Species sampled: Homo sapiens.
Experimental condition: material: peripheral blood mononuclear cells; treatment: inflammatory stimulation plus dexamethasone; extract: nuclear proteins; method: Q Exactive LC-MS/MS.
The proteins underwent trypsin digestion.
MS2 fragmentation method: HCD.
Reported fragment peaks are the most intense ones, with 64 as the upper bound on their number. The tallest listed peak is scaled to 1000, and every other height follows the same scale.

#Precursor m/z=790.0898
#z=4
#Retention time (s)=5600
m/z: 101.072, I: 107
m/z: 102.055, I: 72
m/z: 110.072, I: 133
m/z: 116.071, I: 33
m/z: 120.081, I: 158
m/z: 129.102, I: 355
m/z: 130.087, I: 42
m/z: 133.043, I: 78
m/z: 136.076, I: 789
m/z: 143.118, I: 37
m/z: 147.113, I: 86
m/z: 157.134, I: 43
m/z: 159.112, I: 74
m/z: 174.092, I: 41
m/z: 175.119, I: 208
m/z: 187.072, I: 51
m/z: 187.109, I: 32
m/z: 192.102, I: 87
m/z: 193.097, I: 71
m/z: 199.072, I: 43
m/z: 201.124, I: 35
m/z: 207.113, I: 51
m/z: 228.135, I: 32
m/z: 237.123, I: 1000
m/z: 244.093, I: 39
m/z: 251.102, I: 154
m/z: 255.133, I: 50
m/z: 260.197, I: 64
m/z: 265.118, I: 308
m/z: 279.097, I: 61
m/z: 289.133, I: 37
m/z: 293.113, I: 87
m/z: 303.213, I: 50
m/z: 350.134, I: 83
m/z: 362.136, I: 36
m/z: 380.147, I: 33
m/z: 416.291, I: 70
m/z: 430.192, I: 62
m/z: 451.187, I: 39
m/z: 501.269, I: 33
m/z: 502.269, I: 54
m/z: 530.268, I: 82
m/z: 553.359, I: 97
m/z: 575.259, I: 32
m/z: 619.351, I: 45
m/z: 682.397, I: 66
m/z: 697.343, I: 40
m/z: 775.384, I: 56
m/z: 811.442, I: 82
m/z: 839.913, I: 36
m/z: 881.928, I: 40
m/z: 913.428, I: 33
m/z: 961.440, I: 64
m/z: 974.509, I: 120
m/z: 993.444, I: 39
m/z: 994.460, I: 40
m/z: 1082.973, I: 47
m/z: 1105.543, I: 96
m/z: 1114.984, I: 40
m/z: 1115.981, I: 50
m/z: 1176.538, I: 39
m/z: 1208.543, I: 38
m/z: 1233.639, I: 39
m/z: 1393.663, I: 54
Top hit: TYADYESVNEC(+57.02)M(+15.99)EGVC(+57.02)KMYEEHLKR [0.98]
PTMs: carbamidomethylation on C11, oxidation on M12 and carbamidomethylation on C16; Theoretical neutral mass: 3156.3297 Da; Error: +0.1 ppm; Matched intensity: 71%; Backbone bonds with an ion: 17 of 24; Source protein: Enhancer of rudimentary homolog (ERH, P84090); Protein positions: 18-42; Order taken from the database: T1-Y2, A3-D4, Y5-V8, N9-E10, G14-V15
Fragment annotation:
  175.119 y1
  303.213 y2
  416.291 y3
  553.359 y4
  682.397 y5
  228.135 y5+++
  811.442 y6
  974.509 y7
  1105.543 y8
  1233.639 y9
  1393.663 y10
  697.343 y10++
  775.384 y12++
  839.913 y13++
  913.428 y14++
  993.444 y15++
  1114.984 y17++
  265.118 b2
  451.187 b4
  961.440 y15-CH4SO++
  237.123 a2
  159.112 SV-CO internal
  187.072 AD internal
  187.109 SV internal
  244.093 NE internal
  251.102 DY-CO internal
  279.097 DY internal
  289.133 C(+57.02)K internal
  293.113 YE internal
  350.134 YAD internal
  362.136 YES-H2O internal
  380.147 YES internal
  430.192 ESVN internal
  102.055 Imm-E
  110.072 Imm-H
  133.043 Imm-C(cam)
  136.076 Imm-Y